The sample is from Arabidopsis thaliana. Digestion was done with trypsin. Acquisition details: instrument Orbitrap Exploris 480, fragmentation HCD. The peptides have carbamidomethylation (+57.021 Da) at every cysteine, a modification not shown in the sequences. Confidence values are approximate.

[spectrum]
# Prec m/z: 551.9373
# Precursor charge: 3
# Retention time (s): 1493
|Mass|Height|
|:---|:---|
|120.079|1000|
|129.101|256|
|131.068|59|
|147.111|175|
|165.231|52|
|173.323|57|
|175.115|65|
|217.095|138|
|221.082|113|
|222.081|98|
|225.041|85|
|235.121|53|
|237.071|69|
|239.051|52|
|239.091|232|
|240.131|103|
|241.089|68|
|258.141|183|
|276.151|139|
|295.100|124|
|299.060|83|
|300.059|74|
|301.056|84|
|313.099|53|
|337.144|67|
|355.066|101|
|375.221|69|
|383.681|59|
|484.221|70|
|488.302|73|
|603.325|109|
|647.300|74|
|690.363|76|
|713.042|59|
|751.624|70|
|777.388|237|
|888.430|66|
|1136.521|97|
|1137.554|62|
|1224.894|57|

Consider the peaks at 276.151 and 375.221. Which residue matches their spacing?
Gap of 99.070 observed, consistent with residue mass 99.068 for valine (V).

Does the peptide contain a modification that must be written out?
Nope.

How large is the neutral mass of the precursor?
Using (m/z − 1.00728) × 3, the mass is 1652.790 Da.

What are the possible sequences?
FNQKETESSDLVEK
Confidence: 99%

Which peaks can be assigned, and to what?
120.079 is immonium F, 129.101 is y1-H2O, 147.111 is y1, 258.141 is y2-H2O, 276.151 is y2, 375.221 is y3, 488.302 is y4, 603.325 is y5, 647.300 is b5, 690.363 is y6, 777.388 is y7, 888.430 is y8-H2O, 1136.521 is y10

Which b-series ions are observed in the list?
b5.

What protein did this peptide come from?
WIT1/2 N-terminal helical bundle domain-containing protein (AXX17_At2g28560, A0A178VW20), residues 934 to 947; number of other genes with the same peptide: 4.

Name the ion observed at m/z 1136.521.
The peak at m/z 1136.521 is assigned to y10, which represents the last 10 residues (ETESSDLVEK), charge 1+.